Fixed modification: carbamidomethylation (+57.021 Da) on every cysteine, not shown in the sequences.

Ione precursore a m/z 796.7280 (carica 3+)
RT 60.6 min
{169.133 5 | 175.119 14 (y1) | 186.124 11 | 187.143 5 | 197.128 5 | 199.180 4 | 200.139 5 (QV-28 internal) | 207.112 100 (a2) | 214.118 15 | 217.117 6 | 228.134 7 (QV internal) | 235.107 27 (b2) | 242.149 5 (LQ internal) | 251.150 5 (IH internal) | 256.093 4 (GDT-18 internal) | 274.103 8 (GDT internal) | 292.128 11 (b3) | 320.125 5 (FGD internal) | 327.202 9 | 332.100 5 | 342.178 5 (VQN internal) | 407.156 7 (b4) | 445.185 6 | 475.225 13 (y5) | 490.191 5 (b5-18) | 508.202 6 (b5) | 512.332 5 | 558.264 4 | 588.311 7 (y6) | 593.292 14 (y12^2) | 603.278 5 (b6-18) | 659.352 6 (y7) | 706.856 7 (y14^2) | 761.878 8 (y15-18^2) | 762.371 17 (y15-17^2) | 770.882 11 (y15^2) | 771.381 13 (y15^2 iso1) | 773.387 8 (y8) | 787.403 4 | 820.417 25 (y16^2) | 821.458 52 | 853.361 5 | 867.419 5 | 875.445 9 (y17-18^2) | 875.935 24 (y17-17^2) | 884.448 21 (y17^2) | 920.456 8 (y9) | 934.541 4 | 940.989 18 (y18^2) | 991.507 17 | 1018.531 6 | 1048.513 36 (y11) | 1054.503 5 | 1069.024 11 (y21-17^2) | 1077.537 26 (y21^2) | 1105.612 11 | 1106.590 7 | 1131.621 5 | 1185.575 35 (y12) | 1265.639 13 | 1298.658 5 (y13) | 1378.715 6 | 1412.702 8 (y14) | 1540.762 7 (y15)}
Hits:
1) SFGDTLQVQNIHGAFNALGGADR (99%)
PTMs: none | Formula: C103H158N32O34 | Matched intensity: 71% | Bond coverage: 17 of 22 | Protein: Endoplasmic reticulum-Golgi intermediate compartment protein 1 (ERGIC1, Q969X5) | Location: 154-176 | Order not fixed by the main ion series: S1-F2, G13-A14, G19-D22

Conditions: Taxon: Homo sapiens. Dynamic SILAC proteomics measured protein degradation rates in quiescent human primary fibroblasts that were wild type, ATG5 knockout or ATG7 knockout. Cells were labeled with heavy arginine and lysine for 0 to 6 days to compare basal autophagic flux between genotypes. Sample details: strain: HCA2-hTert; material: primary fibroblasts; genotype: ATG5 knockout; treatment: heavy SILAC labeling (13C6 Arg, 13C6 Lys); time: 4 days of labeling; medium: SILAC MEM with 15% dialyzed FBS; setting: confluent quiescent culture; fraction: 6. Fragmentation method: HCD.